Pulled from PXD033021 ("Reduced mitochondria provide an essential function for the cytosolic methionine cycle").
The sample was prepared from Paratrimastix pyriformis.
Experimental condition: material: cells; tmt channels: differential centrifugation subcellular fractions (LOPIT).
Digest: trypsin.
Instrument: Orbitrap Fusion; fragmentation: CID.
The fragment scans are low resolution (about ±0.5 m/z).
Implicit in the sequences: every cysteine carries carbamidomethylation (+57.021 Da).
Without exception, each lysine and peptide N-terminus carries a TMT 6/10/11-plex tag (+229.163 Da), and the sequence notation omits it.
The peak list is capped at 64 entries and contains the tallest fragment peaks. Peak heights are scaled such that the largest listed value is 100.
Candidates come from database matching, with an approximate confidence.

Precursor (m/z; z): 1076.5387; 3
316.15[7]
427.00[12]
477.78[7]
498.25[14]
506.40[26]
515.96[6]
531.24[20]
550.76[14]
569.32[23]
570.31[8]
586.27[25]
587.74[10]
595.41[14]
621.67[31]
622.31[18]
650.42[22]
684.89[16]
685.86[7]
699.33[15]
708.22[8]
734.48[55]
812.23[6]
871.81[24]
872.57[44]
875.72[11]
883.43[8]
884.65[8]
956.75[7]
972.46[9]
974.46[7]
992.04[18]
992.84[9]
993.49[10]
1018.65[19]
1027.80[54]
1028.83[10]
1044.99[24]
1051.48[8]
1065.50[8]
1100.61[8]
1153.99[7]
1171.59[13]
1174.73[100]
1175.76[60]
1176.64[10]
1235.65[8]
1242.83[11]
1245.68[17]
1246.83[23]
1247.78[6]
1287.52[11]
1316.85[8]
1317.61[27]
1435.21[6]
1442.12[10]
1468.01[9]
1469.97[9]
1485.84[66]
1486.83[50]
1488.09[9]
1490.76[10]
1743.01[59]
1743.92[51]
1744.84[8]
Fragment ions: b3+ (531.24), y5+ (595.41), b5+ (699.33), y6+ (708.22), b15-H2O++ (734.48), y16++ or b7+ (871.81), b8+ (972.46), b20++ (992.04), y19++ (993.49), b21-H2O++ (1018.65), b21++ (1027.80), b10+ (1100.61), b11+ (1171.59), y10+ (1174.73), y10+ M+1 (1175.76), b12+ (1242.83), y11+ (1245.68), y12+ (1316.85), b26++ (1317.61), y30++ (1435.21), b29++ (1469.97), b15+ (1485.84), b15+ M+1 (1486.83), y16+ (1743.01), y16+ M+1 (1743.92)
Putative peptide: EGDPATATGAAAGSVPAEEAAPQLQLSFADR
Probability: 0.90
Modifications: only the fixed ones
Calculated monoisotopic mass: 3226.5945 Da
Precursor mass error: -0.1 ppm
Species: Paratrimastix pyriformis
Observed mass: 3226.594 Da